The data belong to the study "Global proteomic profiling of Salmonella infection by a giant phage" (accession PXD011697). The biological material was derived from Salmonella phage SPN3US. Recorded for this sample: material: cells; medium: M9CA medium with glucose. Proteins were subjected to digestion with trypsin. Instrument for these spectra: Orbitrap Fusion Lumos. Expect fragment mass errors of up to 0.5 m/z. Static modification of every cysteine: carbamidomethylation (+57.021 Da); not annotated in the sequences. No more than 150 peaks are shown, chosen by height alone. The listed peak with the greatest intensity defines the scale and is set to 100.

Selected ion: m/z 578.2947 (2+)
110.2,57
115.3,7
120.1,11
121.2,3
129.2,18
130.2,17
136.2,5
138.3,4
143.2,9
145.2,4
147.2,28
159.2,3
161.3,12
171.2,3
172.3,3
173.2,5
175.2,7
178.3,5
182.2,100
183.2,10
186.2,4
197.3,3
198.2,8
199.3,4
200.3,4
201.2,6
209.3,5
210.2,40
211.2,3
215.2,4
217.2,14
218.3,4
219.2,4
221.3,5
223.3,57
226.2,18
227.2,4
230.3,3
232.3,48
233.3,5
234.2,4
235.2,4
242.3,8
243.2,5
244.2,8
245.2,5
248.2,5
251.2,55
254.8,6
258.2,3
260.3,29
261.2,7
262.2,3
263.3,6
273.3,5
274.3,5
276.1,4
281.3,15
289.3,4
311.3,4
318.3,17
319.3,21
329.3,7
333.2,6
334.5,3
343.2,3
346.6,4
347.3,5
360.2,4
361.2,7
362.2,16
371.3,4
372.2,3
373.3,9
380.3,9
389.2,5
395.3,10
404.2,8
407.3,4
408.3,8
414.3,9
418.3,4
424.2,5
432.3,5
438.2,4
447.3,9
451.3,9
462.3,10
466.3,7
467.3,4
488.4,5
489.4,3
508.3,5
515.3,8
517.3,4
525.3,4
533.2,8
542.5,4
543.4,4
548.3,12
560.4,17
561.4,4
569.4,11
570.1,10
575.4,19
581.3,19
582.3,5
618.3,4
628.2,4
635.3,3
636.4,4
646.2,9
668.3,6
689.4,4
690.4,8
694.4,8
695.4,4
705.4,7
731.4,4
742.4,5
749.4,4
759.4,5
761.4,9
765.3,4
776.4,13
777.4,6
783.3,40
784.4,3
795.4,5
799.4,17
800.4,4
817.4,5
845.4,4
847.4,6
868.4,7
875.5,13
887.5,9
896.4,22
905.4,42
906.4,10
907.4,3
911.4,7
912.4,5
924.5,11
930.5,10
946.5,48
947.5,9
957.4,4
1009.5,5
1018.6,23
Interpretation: HLEAGCDILK
Posterior probability: 99%
Alternative assignments: none found
Modifications: only the fixed ones
Formula: C49H82N14O16S
Explained intensity: 29%
Backbone bonds with an ion: 9 of 9
Observed mass: 1154.575 Da
Peak assignments: y1-H2O = 129.2; y1 = 147.2; a2 = 223.3; b2 = 251.2; y2 = 260.3; b3-H2O = 362.2; y3 = 373.3; b3 = 380.3; b4 = 451.3; y4 = 488.4; b5 = 508.3; parent-H2O²⁺ = 569.4; b6 = 668.3; y6 = 705.4; y7-NH3 = 759.4; b7-H2O = 765.3; y7 = 776.4; y7 13C = 777.4; b7 = 783.3; b7 13C = 784.4; y8-H2O = 887.5; b8 = 896.4; y8 = 905.4; y8 13C = 906.4; b9 = 1009.5; y9 = 1018.6